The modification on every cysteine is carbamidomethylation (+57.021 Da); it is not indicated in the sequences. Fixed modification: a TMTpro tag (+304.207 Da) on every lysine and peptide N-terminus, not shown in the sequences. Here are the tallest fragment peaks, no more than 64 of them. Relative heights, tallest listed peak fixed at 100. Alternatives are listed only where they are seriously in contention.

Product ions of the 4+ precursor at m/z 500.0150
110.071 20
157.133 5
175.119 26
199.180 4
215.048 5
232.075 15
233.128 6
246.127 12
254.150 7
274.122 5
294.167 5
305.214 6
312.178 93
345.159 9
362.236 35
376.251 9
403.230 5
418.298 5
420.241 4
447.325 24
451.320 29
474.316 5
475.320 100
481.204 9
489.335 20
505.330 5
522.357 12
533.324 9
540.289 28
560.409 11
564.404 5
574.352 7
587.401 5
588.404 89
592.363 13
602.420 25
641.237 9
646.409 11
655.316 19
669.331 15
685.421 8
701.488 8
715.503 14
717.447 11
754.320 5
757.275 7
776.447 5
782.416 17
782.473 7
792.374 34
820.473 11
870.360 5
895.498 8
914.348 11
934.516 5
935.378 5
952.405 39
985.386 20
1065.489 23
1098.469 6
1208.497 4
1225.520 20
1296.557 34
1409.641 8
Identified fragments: 475.320 = b2 | 312.178 = y2 | 588.404 = b3 | 952.405 = y7 | 362.236 = b1 | 1296.557 = y10 | 792.374 = y6 | 540.289 = y4 | 175.119 = y1 | 447.325 = a2 | 1065.489 = y8 | 1225.520 = y9 | 110.071 = immonium H | 655.316 = y5 | 232.075 = int(AC) | 246.127 = int(CL-CO) | 560.409 = a3 | 345.159 = int(IAC) | 481.204 = int(HDLD) | 1409.641 = y11 | 701.488 = b4 | 305.214 = whole tag | 935.378 = y7-NH3 | 294.167 = y2-H2O | 274.122 = int(CL) | 1208.497 = y9-NH3
Suggested sequence: GLLIACLCHDLDHR (prob. 99%)
PTMs: only the fixed ones | Molecular formula: C79[13C]7H142N24[15N]2O24S2 | Precursor error: +0.1 ppm | Bond coverage: 12 of 13 | Species: Rattus norvegicus | Neutral mass: 1996.031 Da

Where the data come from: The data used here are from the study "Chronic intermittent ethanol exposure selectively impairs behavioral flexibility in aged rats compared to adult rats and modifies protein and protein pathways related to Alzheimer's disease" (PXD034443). The biological material was derived from Rattus norvegicus. Sample details: material: hippocampus; time: aged (70 weeks old at start); tmt mix: ethanol gavage and water gavage rats; fraction: 11. The peptides result from digestion with trypsin. What were the spectra measured on? Q Exactive HF.